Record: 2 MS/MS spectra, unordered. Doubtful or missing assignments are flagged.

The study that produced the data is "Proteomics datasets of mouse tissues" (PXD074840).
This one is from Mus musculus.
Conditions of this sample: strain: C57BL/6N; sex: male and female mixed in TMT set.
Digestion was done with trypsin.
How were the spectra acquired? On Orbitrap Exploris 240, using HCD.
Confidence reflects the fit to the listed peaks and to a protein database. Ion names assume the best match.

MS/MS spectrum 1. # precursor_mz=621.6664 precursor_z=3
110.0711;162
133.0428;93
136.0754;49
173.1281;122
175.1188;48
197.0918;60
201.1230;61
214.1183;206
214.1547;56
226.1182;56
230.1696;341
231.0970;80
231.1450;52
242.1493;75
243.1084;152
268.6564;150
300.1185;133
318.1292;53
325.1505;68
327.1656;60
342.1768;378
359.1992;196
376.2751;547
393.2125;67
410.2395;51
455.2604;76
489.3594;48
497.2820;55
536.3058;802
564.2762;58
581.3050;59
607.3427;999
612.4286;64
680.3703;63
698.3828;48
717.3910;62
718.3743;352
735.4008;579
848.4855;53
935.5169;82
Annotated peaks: 376.28 is y1+, 536.31 is y2+, 268.66 is y2++, 607.34 is y3+, 735.40 is y4+, 848.49 is y5+, 935.52 is y6+, 214.12 is b2+, 342.18 is b3+, 455.26 is b4+, 698.38 is b7+, 717.39 is y4-H2O+, 718.37 is y4-NH3+, 197.09 is b2-NH3+, 325.15 is b3-NH3+, 581.31 is b6-H2O+, 680.37 is b7-H2O+, 173.13 is int VT-CO, 201.12 is int VT, 214.15 is int QI-CO, 231.10 is int TE, 242.15 is int QI, 243.11 is int NQ, 300.12 is int TES-H2O, 318.13 is int TES, 133.04 is immonium C(cam), 230.17 is intact tag
Proposed sequence: VNQIGSVTESIQAC(cam)K(tmt)
Certainty: 80%
Competing matches: VNQIGSVTESLQAC(cam)K(tmt) 20%
The sequence fits with Ile and with Leu.

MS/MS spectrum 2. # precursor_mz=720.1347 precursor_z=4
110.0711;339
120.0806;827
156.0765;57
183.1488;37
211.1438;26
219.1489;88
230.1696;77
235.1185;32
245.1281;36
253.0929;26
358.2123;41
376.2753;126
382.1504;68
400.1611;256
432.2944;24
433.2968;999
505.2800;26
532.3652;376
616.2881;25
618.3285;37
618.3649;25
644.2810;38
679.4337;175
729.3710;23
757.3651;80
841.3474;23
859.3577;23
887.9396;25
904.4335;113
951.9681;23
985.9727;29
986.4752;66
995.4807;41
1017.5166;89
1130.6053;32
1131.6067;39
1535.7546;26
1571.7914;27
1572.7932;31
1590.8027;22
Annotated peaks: 376.28 is y1+, 433.30 is y2+, 532.37 is y3+, 679.43 is y4+, 400.16 is b3+, 644.28 is b5+, 757.37 is b6+, 904.43 is b7+, 1017.52 is b8+, 1130.61 is b9+, 1535.75 is b12+, 382.15 is b3-H2O+, 985.97 is b16-H2O++, 986.48 is b16-NH3++, 616.29 is a5+, 729.37 is a6+, 183.15 is int PI-CO, 211.14 is int PI, 235.12 is int HP, 245.13 is int PF, 253.09 is int DH, 358.21 is int PFL, 505.28 is int PFLF, 618.36 is int PFLFI, 110.07 is immonium H, 120.08 is immonium F, 230.17 is intact tag, 1131.61 is b9+ isotope
Proposed sequence: FDHPFLFIIFEEHTQSPIFVGK(tmt)
Certainty: 50%
Competing matches: FDHPFLFIIFEEHTQSPLFVGK(tmt) 50%
The sequence fits with Ile and with Leu.